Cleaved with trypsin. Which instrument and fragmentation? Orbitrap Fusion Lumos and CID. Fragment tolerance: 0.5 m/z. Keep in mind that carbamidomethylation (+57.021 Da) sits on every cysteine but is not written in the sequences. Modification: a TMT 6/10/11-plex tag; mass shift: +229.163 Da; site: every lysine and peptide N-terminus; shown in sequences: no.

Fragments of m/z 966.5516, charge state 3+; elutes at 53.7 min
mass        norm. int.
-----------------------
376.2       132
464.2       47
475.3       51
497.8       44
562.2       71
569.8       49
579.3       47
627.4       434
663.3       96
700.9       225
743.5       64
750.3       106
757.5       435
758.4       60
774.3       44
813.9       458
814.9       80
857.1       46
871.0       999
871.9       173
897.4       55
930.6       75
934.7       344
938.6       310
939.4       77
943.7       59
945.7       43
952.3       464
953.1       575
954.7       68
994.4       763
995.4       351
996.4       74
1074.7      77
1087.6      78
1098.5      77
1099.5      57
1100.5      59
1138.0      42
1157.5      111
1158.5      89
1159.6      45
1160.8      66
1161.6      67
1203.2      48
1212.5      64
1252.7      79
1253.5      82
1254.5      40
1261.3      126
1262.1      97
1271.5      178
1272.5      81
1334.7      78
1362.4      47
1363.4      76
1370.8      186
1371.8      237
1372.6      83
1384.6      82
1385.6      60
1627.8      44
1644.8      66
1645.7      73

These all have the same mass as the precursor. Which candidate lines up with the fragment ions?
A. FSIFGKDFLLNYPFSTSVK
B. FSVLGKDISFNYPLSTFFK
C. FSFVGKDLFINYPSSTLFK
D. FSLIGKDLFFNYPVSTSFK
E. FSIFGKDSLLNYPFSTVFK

Candidate A, FSIFGKDFLLNYPFSTSVK. How many b and y ions does each candidate match? 28 for A, 4 for B, 7 for C, 14 for D and 10 for E.

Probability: 99%
What each peak is:
ion	m/z
y1	376.2
y2	475.3
y3	562.2
y4	663.3
y5	750.3
y6	897.4
y7	994.4
y7(2+)	497.8
y8	1157.5
y8(2+)	579.3
y9	1271.5
y10	1384.6
y12	1644.8
y15(2+)	1087.6
y18(2+)	1261.3
b2	464.2
b6(2+)	569.8
b7(2+)	627.4
b8(2+)	700.9
b9(2+)	757.5
b10(2+)	813.9
b11(2+)	871.0
b12(2+)	952.3
b14(2+)	1074.7
y12-NH3	1627.8
b17-H2O(2+)	1203.2
b7 or y9-H2O	1253.5
y7 13C	995.4
y8 13C	1158.5
y9 13C	1272.5
y10 13C	1385.6
y12 13C	1645.7